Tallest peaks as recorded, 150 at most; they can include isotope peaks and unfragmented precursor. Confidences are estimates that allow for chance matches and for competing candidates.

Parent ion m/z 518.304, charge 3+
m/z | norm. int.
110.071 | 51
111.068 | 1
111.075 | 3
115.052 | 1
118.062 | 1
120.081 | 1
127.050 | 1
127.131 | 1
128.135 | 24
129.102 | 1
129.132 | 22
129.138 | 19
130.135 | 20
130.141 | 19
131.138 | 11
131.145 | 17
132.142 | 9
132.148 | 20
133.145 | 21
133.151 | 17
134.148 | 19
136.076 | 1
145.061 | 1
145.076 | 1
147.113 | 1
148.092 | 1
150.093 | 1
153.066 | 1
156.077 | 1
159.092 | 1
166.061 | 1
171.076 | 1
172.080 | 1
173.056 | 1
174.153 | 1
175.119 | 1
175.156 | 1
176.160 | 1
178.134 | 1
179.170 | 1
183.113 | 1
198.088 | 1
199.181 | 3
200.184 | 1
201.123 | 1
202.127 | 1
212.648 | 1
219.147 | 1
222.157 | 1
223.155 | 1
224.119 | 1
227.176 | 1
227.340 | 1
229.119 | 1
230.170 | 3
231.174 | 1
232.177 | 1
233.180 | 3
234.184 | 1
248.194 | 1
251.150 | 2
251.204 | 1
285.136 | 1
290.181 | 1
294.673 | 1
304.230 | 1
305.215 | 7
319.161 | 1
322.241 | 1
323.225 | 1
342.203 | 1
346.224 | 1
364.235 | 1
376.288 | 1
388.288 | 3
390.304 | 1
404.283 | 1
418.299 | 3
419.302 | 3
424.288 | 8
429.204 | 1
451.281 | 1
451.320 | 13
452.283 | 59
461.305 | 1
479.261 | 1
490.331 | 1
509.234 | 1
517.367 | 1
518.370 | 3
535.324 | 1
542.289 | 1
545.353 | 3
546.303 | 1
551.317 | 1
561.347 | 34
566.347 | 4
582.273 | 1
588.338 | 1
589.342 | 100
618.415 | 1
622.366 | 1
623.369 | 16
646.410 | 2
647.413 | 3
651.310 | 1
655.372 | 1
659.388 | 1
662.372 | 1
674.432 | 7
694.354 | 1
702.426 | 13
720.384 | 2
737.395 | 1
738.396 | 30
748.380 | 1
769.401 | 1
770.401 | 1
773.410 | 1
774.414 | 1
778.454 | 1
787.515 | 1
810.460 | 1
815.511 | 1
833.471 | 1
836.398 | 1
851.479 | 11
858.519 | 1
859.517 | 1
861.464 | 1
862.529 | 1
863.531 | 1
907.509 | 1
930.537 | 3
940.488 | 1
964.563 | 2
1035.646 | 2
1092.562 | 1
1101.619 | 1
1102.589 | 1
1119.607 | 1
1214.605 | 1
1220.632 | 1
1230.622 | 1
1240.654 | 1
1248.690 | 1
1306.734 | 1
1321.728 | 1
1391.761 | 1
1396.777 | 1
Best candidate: [TMTpro]-FHLIDGDK[TMTpro], 99%
Modifications: a TMTpro tag on the N-terminus and a TMTpro tag on K8; Formula: C59[13C]14H115N13[15N]4O19; Calculated monoisotopic mass: 1551.8906 Da; Explained intensity: 89%; Backbone bonds with an ion: 7 of 7; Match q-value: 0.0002; From protein: Phosphoacetylglucosamine mutase (Pgm3, A6I1U8); Location: 293-300; Protein's organism: Rattus norvegicus; Residues whose order the peaks leave open: none
Fragment ions:
ion	m/z
immonium H	110.071
immonium H isotope	111.075
immonium F	120.081
reporter	127.131
reporter	128.135
reporter	129.132
reporter	129.138
reporter	130.135
reporter	130.141
reporter	131.138
reporter	131.145
reporter	132.142
reporter	132.148
reporter	133.145
reporter	133.151
reporter	134.148
int DG-CO	145.061
int DG	173.056
int LI-CO	199.181
int LI-CO isotope	200.184
int ID-CO	201.123
int ID-CO isotope	202.127
int HL-CO	223.155
int LI	227.176
int ID	229.119
int HL	251.150
cleaved tag	305.215
int LID	342.203
int HLI	364.235
a(1)	424.288
y(1)	451.320
b(1)	452.283
int HLID	479.261
y(7)^2+	551.317
a(2)	561.347
y(2)	566.347
b(2)	589.342
y(3)	623.369
a(3)	674.432
b(3)	702.426
y(4)-H2O	720.384
y(4)	738.396
a(4)	787.515
b(4)	815.511
y(5)-H2O	833.471
y(5)	851.479
b(5)	930.537
y(6)	964.563
y(7)	1101.619
b(7)	1102.589

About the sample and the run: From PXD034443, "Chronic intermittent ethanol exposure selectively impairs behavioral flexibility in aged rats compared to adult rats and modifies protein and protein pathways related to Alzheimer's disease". Taxon: Rattus norvegicus. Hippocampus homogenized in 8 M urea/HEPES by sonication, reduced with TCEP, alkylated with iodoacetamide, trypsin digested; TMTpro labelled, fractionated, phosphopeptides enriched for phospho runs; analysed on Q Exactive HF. Experimental condition: material: hippocampus; time: aged (70 weeks old at start); tmt mix: ethanol gavage and water gavage rats; fraction: 9. Protease used: trypsin. Instrument used: Q Exactive HF.